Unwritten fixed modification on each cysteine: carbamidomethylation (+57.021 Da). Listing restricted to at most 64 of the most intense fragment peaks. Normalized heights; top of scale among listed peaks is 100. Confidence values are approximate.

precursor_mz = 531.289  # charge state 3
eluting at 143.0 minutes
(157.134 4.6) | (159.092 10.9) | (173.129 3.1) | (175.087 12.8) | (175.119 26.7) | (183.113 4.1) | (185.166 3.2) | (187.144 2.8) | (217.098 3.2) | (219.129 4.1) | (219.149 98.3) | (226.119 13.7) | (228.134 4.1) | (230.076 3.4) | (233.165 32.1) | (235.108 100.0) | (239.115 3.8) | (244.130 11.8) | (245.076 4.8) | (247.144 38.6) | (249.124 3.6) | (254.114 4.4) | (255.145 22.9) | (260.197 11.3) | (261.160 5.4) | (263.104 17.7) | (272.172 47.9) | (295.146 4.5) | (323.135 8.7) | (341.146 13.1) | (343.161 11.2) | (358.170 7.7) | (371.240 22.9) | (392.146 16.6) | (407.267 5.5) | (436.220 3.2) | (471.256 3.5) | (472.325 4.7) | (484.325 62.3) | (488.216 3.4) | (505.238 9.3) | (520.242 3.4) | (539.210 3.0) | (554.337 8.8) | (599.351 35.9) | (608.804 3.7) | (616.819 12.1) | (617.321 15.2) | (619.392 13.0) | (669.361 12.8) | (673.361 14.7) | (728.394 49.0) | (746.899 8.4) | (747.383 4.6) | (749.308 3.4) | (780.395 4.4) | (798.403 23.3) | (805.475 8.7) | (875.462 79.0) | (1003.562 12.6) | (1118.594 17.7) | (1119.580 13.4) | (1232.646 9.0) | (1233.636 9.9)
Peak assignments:
| m/z | ion |
|---|---|
| 219.149 | a2 |
| 875.462 | y7 |
| 484.325 | y4 |
| 728.394 | y6 |
| 272.172 | y2 |
| 247.144 | b2 |
| 599.351 | y5 |
| 233.165 | int(FI-CO) |
| 175.119 | y1 |
| 371.240 | y3 |
| 255.145 | y2-NH3 |
| 1118.594 | y9 |
| 392.146 | int(FED) |
| 617.321 | y10++ 13C |
| 673.361 | y11++ |
| 1003.562 | y8 |
| 616.819 | y10++ |
| 244.130 | int(DK) |
| 343.161 | int(IND) |
| 505.238 | int(NDKF) |
| 746.899 | y12++ |
| 358.170 | int(NDK) |
| 261.160 | int(FI) |
| 245.076 | int(ED) |
| 228.134 | int(IN) |
| 471.256 | int(INDK) |
| 230.076 | int(ND) |
| 520.242 | int(DKFE) |
Likeliest peptide: VFINDKFEDIVPR
Probability: 0.99
Modifications: none | Theoretical neutral mass: 1590.8406 Da | Matched intensity: 65% | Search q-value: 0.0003 | Protein match: Heat shock protein (THAPSDRAFT_268500, B8BY36) | Residues: 396-408 | Precursor neutral mass: 1590.845 Da | Order taken from the database: none

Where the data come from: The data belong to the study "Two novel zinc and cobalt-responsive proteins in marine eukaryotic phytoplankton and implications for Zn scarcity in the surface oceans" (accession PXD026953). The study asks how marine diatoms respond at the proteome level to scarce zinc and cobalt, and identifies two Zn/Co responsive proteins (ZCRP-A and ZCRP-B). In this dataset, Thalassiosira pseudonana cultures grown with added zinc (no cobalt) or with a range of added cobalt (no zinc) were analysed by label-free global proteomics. Digestion protease: trypsin. Which instrument? Q Exactive.